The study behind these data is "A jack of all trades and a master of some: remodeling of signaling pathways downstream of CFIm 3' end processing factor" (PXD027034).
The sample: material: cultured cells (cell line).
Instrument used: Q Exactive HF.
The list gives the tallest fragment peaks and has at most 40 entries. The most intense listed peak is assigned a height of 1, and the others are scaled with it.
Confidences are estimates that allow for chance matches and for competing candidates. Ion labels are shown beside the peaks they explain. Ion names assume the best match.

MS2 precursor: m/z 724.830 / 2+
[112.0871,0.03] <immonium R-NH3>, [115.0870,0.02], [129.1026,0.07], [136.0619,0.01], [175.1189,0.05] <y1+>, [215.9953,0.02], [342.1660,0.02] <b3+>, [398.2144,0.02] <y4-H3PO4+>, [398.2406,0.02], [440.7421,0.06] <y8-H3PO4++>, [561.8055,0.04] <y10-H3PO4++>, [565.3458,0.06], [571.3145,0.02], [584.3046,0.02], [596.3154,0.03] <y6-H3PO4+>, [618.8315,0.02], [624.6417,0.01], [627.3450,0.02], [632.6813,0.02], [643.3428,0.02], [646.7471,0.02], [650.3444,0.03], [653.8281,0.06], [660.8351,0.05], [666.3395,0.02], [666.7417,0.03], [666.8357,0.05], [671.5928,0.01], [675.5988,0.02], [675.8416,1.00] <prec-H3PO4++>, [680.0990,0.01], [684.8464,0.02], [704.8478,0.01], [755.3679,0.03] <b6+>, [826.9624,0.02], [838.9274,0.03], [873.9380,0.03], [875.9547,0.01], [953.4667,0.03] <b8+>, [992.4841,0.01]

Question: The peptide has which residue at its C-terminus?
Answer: That is arginine (R).

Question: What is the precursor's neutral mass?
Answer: The m/z less the proton mass (1.00728), all multiplied by 2, is 1447.645 Da.

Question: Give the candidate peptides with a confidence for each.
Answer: [+42.0106]-GEIEQRPTPGS[+79.9663]R, 90%; [+42.0106]-GEIEQRPT[+79.9663]PGSR, 5%
Same sequence; the site is what is uncertain.

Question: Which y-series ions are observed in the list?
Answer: y1.